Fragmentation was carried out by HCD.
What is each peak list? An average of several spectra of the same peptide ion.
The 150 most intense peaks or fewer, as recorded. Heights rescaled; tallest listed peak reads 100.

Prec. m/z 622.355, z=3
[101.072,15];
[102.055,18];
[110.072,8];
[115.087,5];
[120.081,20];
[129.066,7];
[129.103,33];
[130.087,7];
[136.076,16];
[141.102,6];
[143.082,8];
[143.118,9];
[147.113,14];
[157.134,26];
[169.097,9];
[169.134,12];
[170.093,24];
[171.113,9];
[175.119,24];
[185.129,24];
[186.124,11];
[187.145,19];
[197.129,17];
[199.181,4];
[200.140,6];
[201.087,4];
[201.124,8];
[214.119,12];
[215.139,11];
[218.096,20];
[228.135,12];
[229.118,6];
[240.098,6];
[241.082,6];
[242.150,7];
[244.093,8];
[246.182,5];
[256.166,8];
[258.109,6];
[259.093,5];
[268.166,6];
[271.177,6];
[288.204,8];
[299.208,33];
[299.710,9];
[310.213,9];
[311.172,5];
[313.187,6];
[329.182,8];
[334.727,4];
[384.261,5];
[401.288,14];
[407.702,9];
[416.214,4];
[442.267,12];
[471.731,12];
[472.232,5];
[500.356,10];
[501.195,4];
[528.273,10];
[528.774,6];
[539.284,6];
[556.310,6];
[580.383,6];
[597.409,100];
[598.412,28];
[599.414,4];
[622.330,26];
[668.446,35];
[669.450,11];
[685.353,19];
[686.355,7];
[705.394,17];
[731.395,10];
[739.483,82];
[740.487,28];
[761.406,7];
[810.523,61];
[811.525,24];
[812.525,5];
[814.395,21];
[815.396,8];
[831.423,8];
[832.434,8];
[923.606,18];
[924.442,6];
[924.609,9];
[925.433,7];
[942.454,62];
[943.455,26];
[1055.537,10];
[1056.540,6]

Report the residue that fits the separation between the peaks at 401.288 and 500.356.
The two peaks differ by 99.068; this matches valine (V), residue mass 99.068.

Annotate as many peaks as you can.
immonium Q at 101.072, immonium E at 102.055, int(AA-CO) at 115.087, int(AP-CO) at 141.102, int(AA) at 143.082, int(LA-CO) at 157.134, int(AP) at 169.097, int(PV-CO) at 169.134, y_1 at 175.119, int(LA) at 185.129, int(PV) at 197.129, b_2 at 200.140, int(AE) at 201.087, int(AAA) at 214.119, int(IN) at 228.135, int(EQ-H2O) at 240.098, int(EE-H2O) at 241.082, int(QL) at 242.150, int(NE) at 244.093, int(LAA) at 256.166, int(EQ) at 258.109, int(EE) at 259.093, int(APV) at 268.166, y_2-NH3 at 271.177, y_2 at 288.204, y_5++ at 299.208, y_5++ iso1 at 299.710, int(PVI) at 310.213, b_3-H2O at 311.172, int(QLA) at 313.187, b_3 at 329.182, y_6++ at 334.727, y_3-NH3 at 384.261, y_3 at 401.288, b_7++ at 407.702, b_4 at 442.267, b_8++ at 471.731, b_8++ iso1 at 472.232, y_4 at 500.356, int(NEEQ) at 501.195, b_9++ at 528.273, b_9++ iso1 at 528.774, b_5-NH3 at 539.284, b_5 at 556.310, y_5-NH3 at 580.383, y_5 at 597.409, y_5 iso1 at 598.412, y_5 iso2 at 599.414, y_6 at 668.446, y_6 iso1 at 669.450, b_6 at 685.353, b_6 iso1 at 686.355, y_7 at 739.483, y_7 iso1 at 740.487, y_8 at 810.523, y_8 iso1 at 811.525, y_8 iso2 at 812.525, b_7 at 814.395, b_7 iso1 at 815.396, y_9 at 923.606, b_8-H2O at 924.442, y_9 iso1 at 924.609, b_8-NH3 at 925.433, b_8 at 942.454, b_8 iso1 at 943.455, b_9 at 1055.537, b_9 iso1 at 1056.540

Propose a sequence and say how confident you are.
KAEINEEQLAAAPVIIR, almost certain